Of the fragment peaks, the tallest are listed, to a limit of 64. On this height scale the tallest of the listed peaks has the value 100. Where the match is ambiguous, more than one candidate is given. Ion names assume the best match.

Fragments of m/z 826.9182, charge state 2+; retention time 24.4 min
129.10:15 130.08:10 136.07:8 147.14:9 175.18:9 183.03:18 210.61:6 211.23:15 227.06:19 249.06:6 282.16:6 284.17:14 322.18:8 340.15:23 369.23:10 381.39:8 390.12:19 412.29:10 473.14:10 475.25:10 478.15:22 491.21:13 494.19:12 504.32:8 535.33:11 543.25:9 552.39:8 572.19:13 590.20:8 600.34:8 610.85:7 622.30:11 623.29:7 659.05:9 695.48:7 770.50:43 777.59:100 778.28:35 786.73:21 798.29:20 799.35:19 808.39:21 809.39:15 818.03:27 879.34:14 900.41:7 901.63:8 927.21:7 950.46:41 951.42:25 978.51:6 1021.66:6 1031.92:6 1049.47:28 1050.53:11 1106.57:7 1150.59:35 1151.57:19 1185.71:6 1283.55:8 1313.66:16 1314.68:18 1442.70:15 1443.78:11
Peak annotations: 770.50 is y(14)++; 950.46 is y(9); 1150.59 is y(11); 1049.47 is y(10); 818.03 is precursor-H2O++; 951.42 is y(9) isotope; 340.15 is b(3); 478.15 is y(4); 1151.57 is y(11) isotope; 183.03 is a(2); 1313.66 is y(12); 129.10 is y(1)-H2O; 1442.70 is y(13); 211.23 is b(2); 284.17 is y(2); 879.34 is y(8); 1050.53 is y(10) isotope; 535.33 is y(5); 1443.78 is y(13) isotope; 622.30 is y(6); 475.25 is a(4); 147.14 is y(1); 136.07 is imm(Y); 322.18 is b(3)-H2O; 381.39 is y(3)
Best match: LPEYTVAQESGPPHK
Probability correct: 99%
Competing matches: nothing close
Mods: none
Formula: C74H113N19O24
Intensity explained: 47%
Cleavages seen: 13 of 14
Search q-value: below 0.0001
Precursor neutral mass: 1651.822 Da

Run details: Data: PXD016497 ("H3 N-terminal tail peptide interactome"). Species: Xenopus laevis. Sample conditions: material: egg extract; extract: biotinylated H3.3 N-terminal tail peptide pull-down, streptavidin beads. The protease here was trypsin. Acquisition: HCD on Orbitrap Fusion. Fragment masses are of low resolution, good to about 0.5 m/z.